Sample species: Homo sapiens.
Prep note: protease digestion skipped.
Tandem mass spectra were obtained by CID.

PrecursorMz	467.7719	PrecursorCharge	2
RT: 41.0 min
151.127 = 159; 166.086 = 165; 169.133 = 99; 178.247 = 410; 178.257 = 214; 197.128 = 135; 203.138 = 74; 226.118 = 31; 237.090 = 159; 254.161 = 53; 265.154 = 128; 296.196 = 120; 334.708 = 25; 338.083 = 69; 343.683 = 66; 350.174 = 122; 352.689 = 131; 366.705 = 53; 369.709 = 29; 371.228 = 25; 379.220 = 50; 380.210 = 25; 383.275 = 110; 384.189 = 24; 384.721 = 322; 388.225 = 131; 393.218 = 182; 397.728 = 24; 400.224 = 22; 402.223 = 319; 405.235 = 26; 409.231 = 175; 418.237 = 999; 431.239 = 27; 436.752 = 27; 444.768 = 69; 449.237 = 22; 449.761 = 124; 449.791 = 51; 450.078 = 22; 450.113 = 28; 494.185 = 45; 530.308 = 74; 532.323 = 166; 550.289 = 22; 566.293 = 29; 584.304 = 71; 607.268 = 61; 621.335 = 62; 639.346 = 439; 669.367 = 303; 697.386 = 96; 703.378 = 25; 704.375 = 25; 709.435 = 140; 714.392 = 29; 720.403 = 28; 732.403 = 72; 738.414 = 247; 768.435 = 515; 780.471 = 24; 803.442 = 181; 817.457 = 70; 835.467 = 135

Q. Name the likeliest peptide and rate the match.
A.
* VPVPHTTAL 0.99

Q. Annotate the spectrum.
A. 418.237 is y8(2+) | 639.346 is y6 | 402.223 is b8(2+) | 738.414 is y7 | 393.218 is b8-18(2+) | 803.442 is b8 | 409.231 is y8-18(2+) | 197.128 is b2 | 835.467 is y8 | 296.196 is b3 | 169.133 is a2 | 530.308 is b5 | 203.138 is y2 | 732.403 is b7 | 817.457 is y8-18 | 621.335 is y6-18 | 366.705 is b7(2+) | 369.709 is y7(2+) | 714.392 is b7-18 | 720.403 is y7-18 | 431.239 is internal PVPH | 405.235 is y4